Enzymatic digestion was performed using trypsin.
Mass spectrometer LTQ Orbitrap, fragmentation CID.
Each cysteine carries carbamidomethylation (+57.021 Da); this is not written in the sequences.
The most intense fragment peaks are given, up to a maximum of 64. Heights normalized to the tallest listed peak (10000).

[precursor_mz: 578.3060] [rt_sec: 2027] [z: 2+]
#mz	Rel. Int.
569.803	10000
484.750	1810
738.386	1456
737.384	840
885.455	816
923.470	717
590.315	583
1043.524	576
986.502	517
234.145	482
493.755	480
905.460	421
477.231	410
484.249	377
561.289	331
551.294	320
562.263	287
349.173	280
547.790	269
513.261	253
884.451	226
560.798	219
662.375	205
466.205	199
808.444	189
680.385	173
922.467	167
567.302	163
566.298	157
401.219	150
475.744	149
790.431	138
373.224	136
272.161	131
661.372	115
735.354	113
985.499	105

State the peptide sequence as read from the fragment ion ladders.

The neutral mass is 1154.597 Da for the 2+ precursor at m/z 578.3060.

Reading the y ions from the C-terminus, with water plus a proton (19.018) as the start:
y2 234.145: +215.127 = a gap that fits K + S (order open)
y3 349.173: +115.028 = D
y4 477.231: +128.058 = Q
y5 590.315: +113.084 = L/I
y6 737.384: +147.069 = F
y7 884.451: +147.067 = F
y8 985.499: +101.048 = T
Taking the last y ion from MH+ leaves 170.11 = a gap that fits A + V, or G + L/I (order open)

The b series goes from the N-terminus, and its starting value is a proton (1.007):
b? 272.161: +271.154 = a gap (residues unknown)
b? 566.298: +294.137 = a gap consistent with F + F
b? 922.467: +356.169 = a gap (residues unknown)
Mass difference, last b ion to MH+ minus H2O: 215.13 = a gap that fits K + S (order open)

What the steps support is (170.11 Da)TFFLQD(215.127 Da); they leave the rest open. Mass does not tell L from I, so L stands for either.

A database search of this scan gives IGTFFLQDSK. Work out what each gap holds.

- IG: calculated 170.106, observed 170.11
- SK: calculated 215.127, observed 215.127
Peptide mass: 1154.597 Da (calculated).

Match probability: 0.99
Fragment matches:
234.145 → y2
349.173 → y3
477.231 → y4
590.315 → y5
737.384 → y6
884.451 → y7
985.499 → y8
272.161 → b3
566.298 → b5
922.467 → b8
484.249 → y8-H2O++
401.219 → b4-H2O
661.372 → b6-H2O